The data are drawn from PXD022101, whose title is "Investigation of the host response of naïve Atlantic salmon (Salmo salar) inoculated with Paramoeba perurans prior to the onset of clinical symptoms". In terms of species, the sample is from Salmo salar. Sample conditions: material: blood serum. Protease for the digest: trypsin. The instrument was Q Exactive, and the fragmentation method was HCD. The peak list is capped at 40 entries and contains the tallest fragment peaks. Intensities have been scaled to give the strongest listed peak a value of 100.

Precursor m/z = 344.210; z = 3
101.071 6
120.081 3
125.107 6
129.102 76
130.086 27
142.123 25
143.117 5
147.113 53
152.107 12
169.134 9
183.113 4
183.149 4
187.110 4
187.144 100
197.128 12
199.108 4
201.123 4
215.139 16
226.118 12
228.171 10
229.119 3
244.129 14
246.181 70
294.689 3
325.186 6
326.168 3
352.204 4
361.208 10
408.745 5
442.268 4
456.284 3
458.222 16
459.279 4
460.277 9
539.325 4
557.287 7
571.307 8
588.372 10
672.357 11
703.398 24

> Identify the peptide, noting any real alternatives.
LTLDKVDVK (confidence 99%)

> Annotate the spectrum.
{"y1": 147.113, "y2": 246.181, "y3": 361.208, "y4": 460.277, "y5": 588.372, "y5++": 294.689, "y6": 703.398, "y6++": 352.204, "y7++": 408.745, "b2": 215.139, "y1-H2O": 129.102, "y1-NH3": 130.086, "y2-H2O": 228.171, "y4-H2O": 442.268, "b2-H2O": 197.128, "a2": 187.144, "int(LD-CO)": 201.123, "int(LD)": 229.119, "int(DK)": 244.129, "int(LDKV)": 456.284, "int(DKVD)": 458.222}

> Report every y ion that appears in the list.
y1, y2, y3, y4, y5, y6 and y7.

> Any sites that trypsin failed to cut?
1, C-terminal to K5.

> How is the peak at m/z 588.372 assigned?
Identity of m/z 588.372: y5 - the last 5 residues (KVDVK), charge 1+.